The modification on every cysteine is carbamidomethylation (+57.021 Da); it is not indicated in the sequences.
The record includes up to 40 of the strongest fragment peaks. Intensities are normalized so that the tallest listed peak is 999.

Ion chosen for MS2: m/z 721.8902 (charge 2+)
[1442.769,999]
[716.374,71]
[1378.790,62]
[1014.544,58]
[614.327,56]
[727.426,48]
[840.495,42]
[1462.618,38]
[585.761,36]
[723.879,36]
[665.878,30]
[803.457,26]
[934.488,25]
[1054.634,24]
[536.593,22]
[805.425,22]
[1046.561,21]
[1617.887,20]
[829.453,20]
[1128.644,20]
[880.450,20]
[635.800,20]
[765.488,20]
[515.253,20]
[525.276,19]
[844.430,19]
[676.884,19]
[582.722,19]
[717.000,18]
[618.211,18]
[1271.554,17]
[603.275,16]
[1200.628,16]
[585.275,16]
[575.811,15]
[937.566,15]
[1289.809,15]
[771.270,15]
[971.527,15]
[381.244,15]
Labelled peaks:
585.275	b6-H2O
603.275	b6
614.327	y7
716.374	b7
727.426	y8
829.453	b8
840.495	y9
1014.544	b10
1054.634	y11
1442.769	precursor
Rank 1: PGSM[Oxidation]TLILANPGAGK
Estimated confidence: 65%
Alternative assignments: P[Oxidation]GSMTLILANPGAGK (confidence 15%); PGSM[Oxidation]TLLLANPGAGK (confidence 10%)
Precursor neutral mass: 1441.766 Da

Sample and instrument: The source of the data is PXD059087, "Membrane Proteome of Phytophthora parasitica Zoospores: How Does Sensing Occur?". The sample is from Phytophthora nicotianae. Experimental condition: material: zoospore flagella membrane fraction; time: zoospore stage; medium: V8 liquid medium, then 2% water agar for 7 days, zoospores released in water; extract: membrane-enriched (Mem-PER), SDS-PAGE gel band in-gel tryptic digest. enzyme=trypsin. The data come from timsTOF Pro.